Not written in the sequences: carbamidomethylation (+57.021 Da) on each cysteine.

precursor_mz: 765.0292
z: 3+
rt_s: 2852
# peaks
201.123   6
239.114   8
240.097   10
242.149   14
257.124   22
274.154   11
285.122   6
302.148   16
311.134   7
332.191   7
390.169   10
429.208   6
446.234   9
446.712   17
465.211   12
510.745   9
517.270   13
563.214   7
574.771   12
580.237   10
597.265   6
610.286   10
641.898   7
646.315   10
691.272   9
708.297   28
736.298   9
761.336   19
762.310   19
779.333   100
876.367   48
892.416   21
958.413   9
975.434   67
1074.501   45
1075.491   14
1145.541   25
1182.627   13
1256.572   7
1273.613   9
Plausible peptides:
* (+26)-QFYDQALQQAVVDDEANNAK	fairly confident, 85%
* other	doubtful, 15%
Theoretical neutral mass: 2292.0659 Da
Mass error: -0.0 ppm
Matched intensity: 80%
Bond coverage: 15 of 19
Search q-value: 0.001
Stretches of unproven order: Q1-F2, N18-K20
Fragment annotation: y2-NH3 at 201.123, int. LQ at 242.149, int. QQ at 257.124, a2 at 274.154, b2-NH3 at 285.122, b2 at 302.148, y3 at 332.191, y4-NH3 at 429.208, y4 at 446.234, b3 at 465.211, y5 at 517.270, b4-NH3 at 563.214, b4 at 580.237, y6 at 646.315, b5-NH3 at 691.272, b5 at 708.297, y7 at 761.336, b6-NH3 at 762.310, b6 at 779.333, y8 at 876.367, b7 at 892.416, y9-NH3 at 958.413, y9 at 975.434, y10 at 1074.501, y11 at 1145.541, y12-NH3 at 1256.572

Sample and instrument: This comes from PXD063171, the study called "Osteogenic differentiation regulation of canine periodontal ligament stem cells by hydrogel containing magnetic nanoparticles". Taxon: Canis lupus lupus. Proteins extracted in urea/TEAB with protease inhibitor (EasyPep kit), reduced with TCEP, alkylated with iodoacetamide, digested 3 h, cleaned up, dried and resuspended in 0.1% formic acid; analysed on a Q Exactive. Sample conditions: material: periodontal ligament stem cells. Digestion: trypsin. The data come from Q Exactive.